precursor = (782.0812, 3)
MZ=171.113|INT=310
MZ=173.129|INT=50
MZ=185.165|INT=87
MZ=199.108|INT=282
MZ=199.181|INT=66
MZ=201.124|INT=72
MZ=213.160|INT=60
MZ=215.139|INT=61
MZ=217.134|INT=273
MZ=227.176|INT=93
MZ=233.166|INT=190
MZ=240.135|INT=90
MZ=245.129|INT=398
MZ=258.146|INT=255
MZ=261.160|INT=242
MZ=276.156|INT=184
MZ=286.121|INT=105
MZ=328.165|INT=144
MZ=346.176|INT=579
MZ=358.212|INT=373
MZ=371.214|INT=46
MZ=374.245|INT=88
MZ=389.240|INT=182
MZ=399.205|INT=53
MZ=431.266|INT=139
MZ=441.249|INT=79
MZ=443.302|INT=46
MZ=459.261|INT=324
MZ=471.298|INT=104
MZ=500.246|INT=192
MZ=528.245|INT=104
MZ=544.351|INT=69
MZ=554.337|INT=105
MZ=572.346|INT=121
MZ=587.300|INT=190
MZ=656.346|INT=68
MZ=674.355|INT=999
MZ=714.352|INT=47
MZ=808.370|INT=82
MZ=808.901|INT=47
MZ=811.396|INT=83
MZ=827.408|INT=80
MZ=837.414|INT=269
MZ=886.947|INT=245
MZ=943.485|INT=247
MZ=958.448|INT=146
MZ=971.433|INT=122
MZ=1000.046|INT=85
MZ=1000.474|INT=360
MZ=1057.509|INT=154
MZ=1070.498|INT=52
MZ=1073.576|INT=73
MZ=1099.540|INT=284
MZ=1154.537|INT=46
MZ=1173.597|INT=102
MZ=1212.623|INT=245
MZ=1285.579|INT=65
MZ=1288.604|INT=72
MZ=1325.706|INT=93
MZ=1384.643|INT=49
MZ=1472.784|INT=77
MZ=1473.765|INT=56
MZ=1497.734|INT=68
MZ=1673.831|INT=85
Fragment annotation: 276.16 [y2], 389.24 [y3], 674.36 [y6], 1173.60 [y10], 587.30 [y10^2], 808.90 [y14^2], 1673.83 [y15], 837.41 [y15^2], 886.95 [y16^2], 943.49 [y17^2], 1073.58 [y19^2], 199.11 [b2], 346.18 [b3], 459.26 [b4], 572.35 [b5], 258.15 [y2-H2O], 656.35 [y6-H2O], 1497.73 [y13-H2O], 328.17 [b3-H2O], 441.25 [b4-H2O], 554.34 [b5-H2O], 171.11 [a2], 431.27 [a4], 544.35 [a5], 185.17 [internal LV-CO], 199.18 [internal LL-CO], 213.16 [internal LV], 217.13 [internal PF-CO], 227.18 [internal LL], 233.17 [internal FL-CO], 245.13 [internal PF], 261.16 [internal FL], 286.12 [internal PGM], 358.21 [internal PFL], 374.25 [internal FLL], 399.21 [internal PGML], 471.30 [internal PFLL], 500.25 [internal DLRD]
Best match: TPFLLVGTQVDLRDDPGMLEK, 99%
Formula: C104H170N26O33S | Error: +3.1 ppm | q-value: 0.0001 | Species: Caenorhabditis elegans

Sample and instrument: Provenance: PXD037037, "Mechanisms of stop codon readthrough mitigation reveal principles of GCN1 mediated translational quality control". Organisms in this study: Caenorhabditis elegans and Homo sapiens. Protease: trypsin. MS/MS on Q Exactive HF, fragmentation by HCD.